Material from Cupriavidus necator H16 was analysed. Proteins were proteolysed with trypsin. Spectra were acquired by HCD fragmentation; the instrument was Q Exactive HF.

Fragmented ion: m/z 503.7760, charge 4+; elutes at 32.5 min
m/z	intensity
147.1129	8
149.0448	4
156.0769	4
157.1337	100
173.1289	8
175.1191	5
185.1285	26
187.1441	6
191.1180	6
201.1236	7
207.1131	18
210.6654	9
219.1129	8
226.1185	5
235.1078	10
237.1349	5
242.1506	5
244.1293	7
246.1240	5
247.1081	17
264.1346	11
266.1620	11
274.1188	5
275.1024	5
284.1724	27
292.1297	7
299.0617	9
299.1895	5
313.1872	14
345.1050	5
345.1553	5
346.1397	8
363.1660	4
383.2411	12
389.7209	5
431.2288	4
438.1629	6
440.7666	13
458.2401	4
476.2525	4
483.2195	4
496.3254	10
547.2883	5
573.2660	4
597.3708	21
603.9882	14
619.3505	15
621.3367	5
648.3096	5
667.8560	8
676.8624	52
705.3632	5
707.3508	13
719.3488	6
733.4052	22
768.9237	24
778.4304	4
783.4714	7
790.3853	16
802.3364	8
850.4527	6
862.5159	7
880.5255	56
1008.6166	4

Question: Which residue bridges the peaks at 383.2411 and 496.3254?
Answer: The gap is 113.0843, which matches leucine or isoleucine (L/I), residue mass 113.0841.

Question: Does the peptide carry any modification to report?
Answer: Negative.

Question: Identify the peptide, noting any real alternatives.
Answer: AIQYAIDNDKPSVTLVHK, probability 0.99

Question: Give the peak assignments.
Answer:
ion	m/z
y1+	147.1129
a2+	157.1337
internal-VT-CO	173.1289
b2+	185.1285
internal-VT	201.1236
internal-YA-CO	207.1131
internal-YA	235.1078
internal-VH	237.1349
internal-IQ	242.1506
internal-DK	244.1293
internal-QY-CO	264.1346
y2-H2O+	266.1620
y2+	284.1724
internal-QY	292.1297
y5++	299.1895
b3+	313.1872
internal-DND	345.1050
internal-QYA	363.1660
y3+	383.2411
y8++	440.7666
b4-H2O+	458.2401
b4+	476.2525
y4+	496.3254
b5+	547.2883
y5+	597.3708
y11++	619.3505
y12-H2O++	667.8560
y12++	676.8624
y13++	733.4052
y14++	768.9237
y7+	783.4714
y15++	850.4527
y8-H2O+	862.5159
y8+	880.5255
y9+	1008.6166

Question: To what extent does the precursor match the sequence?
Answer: The mass error is +0.5 ppm, as the calculated m/z is 503.7757.

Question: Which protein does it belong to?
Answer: Isocitrate dehydrogenase [NADP] (icd1, Q0K790), residues 213 to 230.